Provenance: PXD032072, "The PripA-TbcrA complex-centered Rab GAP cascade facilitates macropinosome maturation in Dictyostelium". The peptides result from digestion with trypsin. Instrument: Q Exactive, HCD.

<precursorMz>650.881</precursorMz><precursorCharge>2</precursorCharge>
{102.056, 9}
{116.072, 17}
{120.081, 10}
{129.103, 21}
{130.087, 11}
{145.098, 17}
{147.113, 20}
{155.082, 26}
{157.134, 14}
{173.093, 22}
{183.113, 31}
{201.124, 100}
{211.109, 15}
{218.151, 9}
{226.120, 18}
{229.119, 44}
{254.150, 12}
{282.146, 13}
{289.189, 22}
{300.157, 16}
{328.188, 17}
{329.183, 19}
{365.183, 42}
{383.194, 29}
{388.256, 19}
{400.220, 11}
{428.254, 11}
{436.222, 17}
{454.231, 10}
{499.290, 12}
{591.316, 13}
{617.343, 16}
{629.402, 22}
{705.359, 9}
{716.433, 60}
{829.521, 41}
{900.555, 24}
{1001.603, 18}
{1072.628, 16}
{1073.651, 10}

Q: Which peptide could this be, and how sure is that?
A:
- EVATAISGAIVAAK [0.99]

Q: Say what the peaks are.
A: [(201.124, "a2"), (716.433, "y8"), (229.119, "b2"), (829.521, "y9"), (383.194, "b4-H2O"), (155.082, "internal AT-H2O"), (900.555, "y10"), (629.402, "y7"), (289.189, "y3"), (173.093, "internal AT"), (129.103, "y1-H2O"), (147.113, "y1"), (329.183, "internal AISG"), (388.256, "y4"), (1001.603, "y11"), (145.098, "internal AT-CO"), (300.157, "b3"), (211.109, "b2-H2O"), (282.146, "b3-H2O"), (130.087, "y1-NH3"), (454.231, "b5-H2O"), (218.151, "y2"), (102.056, "a1")]

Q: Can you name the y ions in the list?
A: y1, y2, y3, y4, y7, y8, y9, y10 and y11.

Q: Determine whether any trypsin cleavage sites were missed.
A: Missed cleavages: none.

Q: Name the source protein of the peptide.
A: Small ribosomal subunit protein uS5 (rps2, P27685), residues 133 to 146.

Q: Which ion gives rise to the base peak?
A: What appears at m/z 201.124 is a2, namely the first 2 residues (EV), charge 1+, minus CO.